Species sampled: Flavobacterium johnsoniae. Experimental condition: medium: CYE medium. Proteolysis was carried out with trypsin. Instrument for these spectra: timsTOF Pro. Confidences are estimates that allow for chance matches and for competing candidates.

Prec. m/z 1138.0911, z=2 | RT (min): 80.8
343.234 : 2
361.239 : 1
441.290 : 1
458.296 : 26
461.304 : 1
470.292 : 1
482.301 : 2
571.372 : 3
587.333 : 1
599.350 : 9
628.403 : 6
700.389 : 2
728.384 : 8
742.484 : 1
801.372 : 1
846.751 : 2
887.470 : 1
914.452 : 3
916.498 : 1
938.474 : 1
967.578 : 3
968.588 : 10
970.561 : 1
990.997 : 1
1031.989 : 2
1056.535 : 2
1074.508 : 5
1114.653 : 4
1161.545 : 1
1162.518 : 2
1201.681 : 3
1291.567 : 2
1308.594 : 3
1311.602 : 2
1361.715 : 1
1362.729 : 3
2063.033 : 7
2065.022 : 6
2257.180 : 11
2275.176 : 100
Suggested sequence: VILGSEEWC[+57.0215]SFPELGIPTIK
Posterior probability: 99%
Chemical formula: C105H163N23O31S; Calculated mass: 2274.1606 Da; Explained intensity: 78%; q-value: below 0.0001; Precursor neutral mass: 2274.168 Da; Order taken from the database: V1-I2, L3-S5, P12-L14, T18-K20
Explained peaks:
343.234 : 2 y3-H2O
361.239 : 1 y3
441.290 : 1 n/a
458.296 : 26 y4
461.304 : 1 n/a
470.292 : 1 b5
482.301 : 2 n/a
571.372 : 3 y5
587.333 : 1 n/a
599.350 : 9 b6
628.403 : 6 y6
700.389 : 2 a7
728.384 : 8 b7
742.484 : 1 n/a
801.372 : 1 n/a
846.751 : 2 n/a
887.470 : 1 n/a
914.452 : 3 b8
916.498 : 1 n/a
938.474 : 1 n/a
967.578 : 3 y9
968.588 : 10 n/a
970.561 : 1 n/a
990.997 : 1 n/a
1031.989 : 2 n/a
1056.535 : 2 n/a
1074.508 : 5 b9
1114.653 : 4 y10
1161.545 : 1 b10
1162.518 : 2 n/a
1201.681 : 3 y11
1291.567 : 2 n/a
1308.594 : 3 b11
1311.602 : 2 n/a
1361.715 : 1 y12
1362.729 : 3 n/a
2063.033 : 7 y18
2065.022 : 6 n/a
2257.180 : 11 n/a
2275.176 : 100 precursor